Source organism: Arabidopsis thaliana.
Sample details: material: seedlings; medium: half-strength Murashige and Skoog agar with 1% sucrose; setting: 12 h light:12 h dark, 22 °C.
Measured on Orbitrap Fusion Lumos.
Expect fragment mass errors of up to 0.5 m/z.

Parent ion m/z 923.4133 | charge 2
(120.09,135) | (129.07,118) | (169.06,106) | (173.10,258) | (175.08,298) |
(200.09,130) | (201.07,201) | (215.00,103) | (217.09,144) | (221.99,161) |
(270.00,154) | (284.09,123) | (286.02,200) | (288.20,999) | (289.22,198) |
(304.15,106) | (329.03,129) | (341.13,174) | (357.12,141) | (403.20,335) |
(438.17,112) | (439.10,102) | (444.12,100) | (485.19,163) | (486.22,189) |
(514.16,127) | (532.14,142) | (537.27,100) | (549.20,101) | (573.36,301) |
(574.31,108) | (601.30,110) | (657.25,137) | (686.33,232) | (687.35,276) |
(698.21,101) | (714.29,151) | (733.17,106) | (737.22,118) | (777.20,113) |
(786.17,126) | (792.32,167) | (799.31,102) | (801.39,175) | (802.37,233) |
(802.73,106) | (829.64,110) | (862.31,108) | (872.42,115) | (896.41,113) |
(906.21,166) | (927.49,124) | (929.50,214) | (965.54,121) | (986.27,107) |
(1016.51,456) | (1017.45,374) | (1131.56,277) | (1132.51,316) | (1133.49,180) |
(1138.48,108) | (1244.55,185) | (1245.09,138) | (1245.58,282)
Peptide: SLS(+79.97)SM(+15.99)LDSQDLGLDIR (0.65) / SLSS(+79.97)M(+15.99)LDSQDLGLDIR (0.25) / S(+79.97)LSSM(+15.99)LDSQDLGLDIR (0.05)
Measured neutral mass: 1844.812 Da
Fragment assignments (first sequence): y1+ 175.08, y2+ 288.20, y3+ 403.20, y5+ 573.36, y6+ 686.33, y7+ 801.39, y8+ 929.50, y9+ 1016.51, y10+ 1131.56, y11+ 1244.55, b2+ 201.07, b4-H3PO4+ 357.12, a2+ 173.10, a7+ 802.37, y5+ isotope 574.31, y9+ isotope 1017.45